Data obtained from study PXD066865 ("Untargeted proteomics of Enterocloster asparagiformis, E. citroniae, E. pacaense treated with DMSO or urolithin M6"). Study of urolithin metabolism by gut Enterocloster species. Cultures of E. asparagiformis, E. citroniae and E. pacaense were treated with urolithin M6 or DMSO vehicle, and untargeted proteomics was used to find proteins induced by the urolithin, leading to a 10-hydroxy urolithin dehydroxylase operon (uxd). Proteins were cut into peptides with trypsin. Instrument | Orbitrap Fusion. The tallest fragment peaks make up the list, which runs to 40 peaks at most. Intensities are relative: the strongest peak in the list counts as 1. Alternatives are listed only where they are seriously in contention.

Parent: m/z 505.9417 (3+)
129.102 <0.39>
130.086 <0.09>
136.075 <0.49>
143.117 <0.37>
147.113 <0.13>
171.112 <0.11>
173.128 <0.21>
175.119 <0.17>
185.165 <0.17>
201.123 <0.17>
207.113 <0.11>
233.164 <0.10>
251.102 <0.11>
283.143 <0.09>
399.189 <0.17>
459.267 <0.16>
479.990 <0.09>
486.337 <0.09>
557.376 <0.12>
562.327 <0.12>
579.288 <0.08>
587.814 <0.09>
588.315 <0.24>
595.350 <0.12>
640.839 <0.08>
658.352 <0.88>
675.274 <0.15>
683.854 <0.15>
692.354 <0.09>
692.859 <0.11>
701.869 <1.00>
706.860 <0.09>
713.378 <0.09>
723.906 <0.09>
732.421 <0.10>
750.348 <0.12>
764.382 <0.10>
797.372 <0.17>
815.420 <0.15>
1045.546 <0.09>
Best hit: LSSLREEIEAVNR
Reliability: firm
Other possibilities: none close
Mods: none; Molecular formula: C63H110N20O23; Monoisotopic mass: 1514.8053 Da; Error: -1.3 ppm; Explained intensity: 48%; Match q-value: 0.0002; Stretches of unproven order: S3-E7, A10-N12
Peaks accounted for: y12(2+) 701.869, y11(2+) 658.352, int. AV-CO 143.117, y5 588.315, a2 173.128, y1 175.119, b2 201.123, y4 459.267, b7 815.420, int. AV 171.112, y12-H2O(2+) 692.859